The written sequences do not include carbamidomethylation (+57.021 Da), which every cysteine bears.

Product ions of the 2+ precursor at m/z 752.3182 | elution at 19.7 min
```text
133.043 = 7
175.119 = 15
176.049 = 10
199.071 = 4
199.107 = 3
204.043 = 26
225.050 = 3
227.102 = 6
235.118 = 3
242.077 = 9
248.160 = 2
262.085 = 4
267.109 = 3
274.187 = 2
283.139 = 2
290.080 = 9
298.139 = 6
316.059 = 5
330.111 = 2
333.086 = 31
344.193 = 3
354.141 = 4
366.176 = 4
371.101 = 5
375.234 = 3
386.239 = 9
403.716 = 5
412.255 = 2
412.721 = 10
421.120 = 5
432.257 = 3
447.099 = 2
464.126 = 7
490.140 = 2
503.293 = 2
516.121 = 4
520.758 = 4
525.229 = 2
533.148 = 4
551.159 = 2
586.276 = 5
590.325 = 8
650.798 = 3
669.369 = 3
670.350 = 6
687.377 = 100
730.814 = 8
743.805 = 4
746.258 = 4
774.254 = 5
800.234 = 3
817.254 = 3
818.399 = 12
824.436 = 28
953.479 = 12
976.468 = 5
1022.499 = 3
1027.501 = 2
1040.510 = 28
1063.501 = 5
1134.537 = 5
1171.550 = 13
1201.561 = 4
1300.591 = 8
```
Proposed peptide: (carb)-CEMSEHPSQTVR
Match confidence: 0.99
Modified residues: carbamylation on the N-terminus
Chemical formula: C58H94N20O23S2
Theoretical neutral mass: 1502.6242 Da
Precursor mass error: -1.6 ppm
From protein: Leucine-rich repeat flightless-interacting protein 1 (LRRFIP1, Q32MZ4)
Species: Homo sapiens
Residues the ladder does not order: none
Peak annotations: y6 at 687.377, b2 at 333.086, y9 at 1040.510, y7 at 824.436, b1 at 204.043, y1 at 175.119, y10 at 1171.550, y8 at 953.479, a1 at 176.049, y7^2+ at 412.721, y5 at 590.325, y11 at 1300.591, C(cam) immonium at 133.043, b3 at 464.126, y6-NH3 at 670.350, y7-H2O^2+ at 403.716, y10^2+ at 586.276, int. SEH at 354.141, y9^2+ at 520.758, b4-H2O at 533.148, parent-NH3^2+ at 743.805, y6-H2O at 669.369, int. HP at 235.118, int. EH at 267.109, y3 at 375.234, b6 at 817.254, y9-H2O at 1022.499, y6^2+ at 344.193, y11^2+ at 650.798, b4 at 551.159, y4 at 503.293, y2 at 274.187

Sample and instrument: The biological source of the sample is Homo sapiens. The sample: clinical group: histologically normal; time: adult; material: CD4+ T cells; extract: basic reversed-phase peptide fractionation; method: basic reversed-phase fractionation, LTQ Orbitrap Elite; fraction: 05. Proteolysis: trypsin. Note that fragmentation was by HCD.